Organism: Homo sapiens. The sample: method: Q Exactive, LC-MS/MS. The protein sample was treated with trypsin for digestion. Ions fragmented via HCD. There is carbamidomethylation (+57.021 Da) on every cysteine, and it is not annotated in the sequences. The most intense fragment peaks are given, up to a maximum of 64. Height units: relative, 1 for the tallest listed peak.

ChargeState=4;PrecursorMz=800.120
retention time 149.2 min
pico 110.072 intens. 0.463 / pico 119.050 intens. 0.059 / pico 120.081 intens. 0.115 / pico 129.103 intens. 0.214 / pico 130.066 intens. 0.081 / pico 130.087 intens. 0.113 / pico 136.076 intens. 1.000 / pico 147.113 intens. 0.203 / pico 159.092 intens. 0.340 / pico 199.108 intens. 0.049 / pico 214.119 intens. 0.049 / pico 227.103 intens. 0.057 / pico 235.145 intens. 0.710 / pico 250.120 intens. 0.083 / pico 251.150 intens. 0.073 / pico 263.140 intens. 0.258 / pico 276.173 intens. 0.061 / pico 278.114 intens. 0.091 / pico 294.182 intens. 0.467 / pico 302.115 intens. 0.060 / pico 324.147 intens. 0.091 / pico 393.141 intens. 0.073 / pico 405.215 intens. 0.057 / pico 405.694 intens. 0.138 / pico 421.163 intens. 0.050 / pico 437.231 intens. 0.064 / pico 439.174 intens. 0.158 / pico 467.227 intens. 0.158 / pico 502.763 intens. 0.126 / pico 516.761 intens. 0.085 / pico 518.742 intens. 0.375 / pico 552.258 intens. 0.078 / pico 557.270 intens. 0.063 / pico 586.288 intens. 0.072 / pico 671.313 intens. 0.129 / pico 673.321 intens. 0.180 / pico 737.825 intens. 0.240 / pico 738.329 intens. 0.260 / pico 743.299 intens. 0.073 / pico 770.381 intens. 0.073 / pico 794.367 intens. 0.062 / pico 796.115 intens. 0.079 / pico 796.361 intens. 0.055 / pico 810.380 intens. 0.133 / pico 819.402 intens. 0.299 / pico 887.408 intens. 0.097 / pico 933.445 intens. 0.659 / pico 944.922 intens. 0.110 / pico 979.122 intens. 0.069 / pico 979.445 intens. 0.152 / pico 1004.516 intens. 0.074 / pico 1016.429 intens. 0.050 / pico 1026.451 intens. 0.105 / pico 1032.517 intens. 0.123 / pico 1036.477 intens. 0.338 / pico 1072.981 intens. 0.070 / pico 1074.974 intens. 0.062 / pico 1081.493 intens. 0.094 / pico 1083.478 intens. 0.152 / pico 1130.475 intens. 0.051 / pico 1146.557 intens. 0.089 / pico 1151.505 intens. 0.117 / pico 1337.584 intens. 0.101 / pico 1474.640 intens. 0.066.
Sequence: YVVREGDNVNYDWIHWDPEHSYEFK
Probability correct: 0.99
Elemental formula: C148H197N37O44
Theoretical neutral mass: 3196.4315 Da
Matched intensity: 89%
Cleavages seen: 17 of 24
Protein: 1,4-alpha-glucan-branching enzyme (GBE1, Q04446)
Residues: 163-187
Organism: Homo sapiens
Residues whose order the peaks leave open: Y1-V2, V3-D7, P18-E19, Y22-E23
Peak identities:
imm Y: 136.076
a2: 235.145
b8: 933.445
y2: 294.182
imm H: 110.072
y8^2: 518.742
imm W: 159.092
y8: 1036.477
b7: 819.402
y11^2 isotope: 738.329
b2: 263.140
y11^2: 737.825
y1-18: 129.103
y1: 147.113
y5: 673.321
b8^2: 467.227
int. HWD: 439.174
y16^2: 1083.478
y6^2: 405.694
y6: 810.380
b9: 1032.517
y9: 1151.505
imm F: 120.081
y1-17: 130.087
y14^2: 944.922
y15^2: 1026.451
y10: 1337.584
y13^2: 887.408
b17^2: 1081.493
int. NY: 278.114
int. HW: 324.147
b10: 1146.557
b9^2: 516.761
int. NY-28: 250.120
int. DWIH: 552.258
a9: 1004.516
int. PEHSYE: 743.299
int. IH: 251.150
int. NYD: 393.141
y4: 586.288
b17-17^2: 1072.981
y11: 1474.640
int. WIH: 437.231
y12^2: 794.367
y2-18: 276.173
int. DW: 302.115
int. PE: 227.103
y3-18: 405.215
int. NV: 214.119
int. PE-28: 199.108